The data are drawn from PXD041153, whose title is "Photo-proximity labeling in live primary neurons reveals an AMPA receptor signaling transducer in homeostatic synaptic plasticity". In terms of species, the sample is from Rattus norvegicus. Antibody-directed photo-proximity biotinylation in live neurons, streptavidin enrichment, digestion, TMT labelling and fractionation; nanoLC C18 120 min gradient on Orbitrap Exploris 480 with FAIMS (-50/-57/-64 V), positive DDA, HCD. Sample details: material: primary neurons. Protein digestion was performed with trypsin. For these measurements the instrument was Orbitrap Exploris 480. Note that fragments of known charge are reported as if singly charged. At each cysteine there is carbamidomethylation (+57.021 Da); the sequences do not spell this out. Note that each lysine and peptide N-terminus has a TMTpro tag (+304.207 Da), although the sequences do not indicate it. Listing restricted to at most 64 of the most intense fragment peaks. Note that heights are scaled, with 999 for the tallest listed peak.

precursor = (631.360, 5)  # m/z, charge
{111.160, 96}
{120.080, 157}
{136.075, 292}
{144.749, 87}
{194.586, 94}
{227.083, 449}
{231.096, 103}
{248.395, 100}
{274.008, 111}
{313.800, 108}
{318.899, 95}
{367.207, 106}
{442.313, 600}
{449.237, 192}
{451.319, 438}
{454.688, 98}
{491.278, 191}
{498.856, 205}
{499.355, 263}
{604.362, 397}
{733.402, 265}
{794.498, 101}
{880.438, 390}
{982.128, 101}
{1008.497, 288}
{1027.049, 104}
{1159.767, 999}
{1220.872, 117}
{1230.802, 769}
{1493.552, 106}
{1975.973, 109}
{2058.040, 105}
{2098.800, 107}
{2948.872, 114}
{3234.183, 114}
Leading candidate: ADLEM(ox)QIESLTEELAYLKK
How sure: 0.99
Chemical formula: C122[13C]21H237N25[15N]6O44S | Monoisotopic mass: 3151.7508 Da | Matched intensity: 63% | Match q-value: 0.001 | Measured neutral mass: 3151.764 Da | Order not fixed by the main ion series: A1-D2, I7-L14
Peak labels: y_1 at 451.319; y_2²⁺ at 442.313; y_3²⁺ at 498.856; y_4 at 1159.767; y_5 at 1230.802; b_2 at 491.278; b_3 at 604.362; b_4 at 733.402; b_5 at 880.438; b_6 at 1008.497; b_15-H2O at 1975.973; internal TE at 231.096; imm Y at 136.075